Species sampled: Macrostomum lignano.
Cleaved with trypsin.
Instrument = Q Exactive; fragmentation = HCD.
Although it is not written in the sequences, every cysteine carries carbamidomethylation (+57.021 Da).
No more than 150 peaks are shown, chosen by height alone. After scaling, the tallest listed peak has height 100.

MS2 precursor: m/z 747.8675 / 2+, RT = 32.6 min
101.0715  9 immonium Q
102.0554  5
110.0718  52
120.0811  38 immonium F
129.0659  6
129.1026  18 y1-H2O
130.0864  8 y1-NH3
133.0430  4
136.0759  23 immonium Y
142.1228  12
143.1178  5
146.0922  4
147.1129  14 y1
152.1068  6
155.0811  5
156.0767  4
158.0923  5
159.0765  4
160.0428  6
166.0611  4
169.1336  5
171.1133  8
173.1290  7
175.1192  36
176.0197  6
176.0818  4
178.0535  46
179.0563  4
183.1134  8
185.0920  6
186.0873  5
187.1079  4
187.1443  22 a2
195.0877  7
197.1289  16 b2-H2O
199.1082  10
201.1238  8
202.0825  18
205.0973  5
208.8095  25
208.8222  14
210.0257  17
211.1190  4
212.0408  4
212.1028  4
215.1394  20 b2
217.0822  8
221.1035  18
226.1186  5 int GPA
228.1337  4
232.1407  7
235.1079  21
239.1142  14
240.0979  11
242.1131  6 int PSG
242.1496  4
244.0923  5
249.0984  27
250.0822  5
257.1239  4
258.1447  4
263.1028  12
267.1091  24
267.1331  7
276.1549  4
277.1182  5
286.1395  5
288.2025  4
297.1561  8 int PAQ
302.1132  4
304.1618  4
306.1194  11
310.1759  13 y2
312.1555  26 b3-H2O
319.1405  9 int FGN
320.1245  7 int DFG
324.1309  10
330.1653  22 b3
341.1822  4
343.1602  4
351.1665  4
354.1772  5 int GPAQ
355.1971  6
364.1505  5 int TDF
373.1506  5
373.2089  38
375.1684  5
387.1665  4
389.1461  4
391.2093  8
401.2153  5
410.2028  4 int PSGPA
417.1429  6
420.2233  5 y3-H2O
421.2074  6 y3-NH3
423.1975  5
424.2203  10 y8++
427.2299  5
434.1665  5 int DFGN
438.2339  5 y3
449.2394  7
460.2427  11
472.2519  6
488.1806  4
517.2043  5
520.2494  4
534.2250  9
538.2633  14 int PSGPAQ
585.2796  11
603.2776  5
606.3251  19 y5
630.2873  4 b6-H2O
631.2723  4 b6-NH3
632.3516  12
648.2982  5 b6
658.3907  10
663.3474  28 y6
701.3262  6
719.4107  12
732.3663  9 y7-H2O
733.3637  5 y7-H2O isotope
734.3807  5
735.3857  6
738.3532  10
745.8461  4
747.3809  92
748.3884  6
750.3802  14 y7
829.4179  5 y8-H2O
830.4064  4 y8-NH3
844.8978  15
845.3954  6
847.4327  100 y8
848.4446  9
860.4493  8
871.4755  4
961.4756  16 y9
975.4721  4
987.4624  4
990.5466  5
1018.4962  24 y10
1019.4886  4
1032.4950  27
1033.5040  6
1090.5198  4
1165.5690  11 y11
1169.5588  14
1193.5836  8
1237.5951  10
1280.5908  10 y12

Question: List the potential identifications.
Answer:
* LTDFGNPSGPAQYK: 0.99

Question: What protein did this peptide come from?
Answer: COesterase domain-containing protein (A0A1I8I8G1), residues 1222 to 1235 (other genes whose proteins hold it: 6).

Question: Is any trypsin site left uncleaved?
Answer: No missed cleavages.

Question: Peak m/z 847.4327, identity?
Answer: Ion: y8. m/z: 847.4327. Corresponds to the last 8 residues (PSGPAQYK), charge 1+.

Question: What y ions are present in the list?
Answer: y1, y2, y3, y5, y6, y7, y8, y9, y10, y11 and y12.